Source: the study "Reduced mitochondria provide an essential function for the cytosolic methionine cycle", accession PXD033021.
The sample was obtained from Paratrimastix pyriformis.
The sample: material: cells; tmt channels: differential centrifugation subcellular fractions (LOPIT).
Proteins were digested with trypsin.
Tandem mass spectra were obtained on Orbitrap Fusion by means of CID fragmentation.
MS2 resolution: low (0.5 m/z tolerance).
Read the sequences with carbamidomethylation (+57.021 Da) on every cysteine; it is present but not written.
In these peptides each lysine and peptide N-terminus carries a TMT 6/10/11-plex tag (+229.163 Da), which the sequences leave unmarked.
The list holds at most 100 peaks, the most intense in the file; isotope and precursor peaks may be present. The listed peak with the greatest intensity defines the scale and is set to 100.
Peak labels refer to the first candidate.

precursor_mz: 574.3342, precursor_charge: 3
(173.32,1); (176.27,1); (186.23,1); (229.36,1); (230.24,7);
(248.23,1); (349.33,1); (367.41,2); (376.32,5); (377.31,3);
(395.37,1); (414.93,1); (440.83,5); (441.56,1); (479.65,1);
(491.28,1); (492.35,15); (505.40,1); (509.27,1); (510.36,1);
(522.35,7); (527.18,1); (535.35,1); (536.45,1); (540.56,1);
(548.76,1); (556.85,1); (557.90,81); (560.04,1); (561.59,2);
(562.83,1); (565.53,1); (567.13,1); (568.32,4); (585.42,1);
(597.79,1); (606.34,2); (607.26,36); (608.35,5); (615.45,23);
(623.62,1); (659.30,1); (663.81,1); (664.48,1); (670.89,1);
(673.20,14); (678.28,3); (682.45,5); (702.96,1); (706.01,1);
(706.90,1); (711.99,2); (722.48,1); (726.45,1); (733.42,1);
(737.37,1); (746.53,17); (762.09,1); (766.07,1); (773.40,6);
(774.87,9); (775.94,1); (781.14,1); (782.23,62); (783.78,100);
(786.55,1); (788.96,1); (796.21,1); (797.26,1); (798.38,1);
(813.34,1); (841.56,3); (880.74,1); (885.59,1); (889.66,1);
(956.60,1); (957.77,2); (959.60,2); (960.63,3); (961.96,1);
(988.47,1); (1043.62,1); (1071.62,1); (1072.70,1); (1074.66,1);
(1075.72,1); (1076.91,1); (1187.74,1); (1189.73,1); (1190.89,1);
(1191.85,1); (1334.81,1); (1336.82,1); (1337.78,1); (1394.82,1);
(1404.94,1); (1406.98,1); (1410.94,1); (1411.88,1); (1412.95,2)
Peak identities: 376.32 y(1), 367.41 y(2)++, 440.83 y(3)++, 522.35 y(4)++, 557.90 y(5)++, 615.45 y(6)++, 673.20 y(7)++, 492.35 b(2), 607.26 b(3), 678.28 b(4), 841.56 b(5), 606.34 y(6)-H2O++, 608.35 b(3) 13C
Peptide: FDDAYFKK
Certainty: 0.99
Calculated monoisotopic mass: 1719.9804 Da
Mass error: +0.2 ppm
Matched intensity: 43%
Backbone bonds with an ion: 7 of 7
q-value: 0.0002
Source protein: 60S ribosomal protein L6-B (PAPYR_9642, A0ABQ8UDH0)
Order not shown by the fragments: none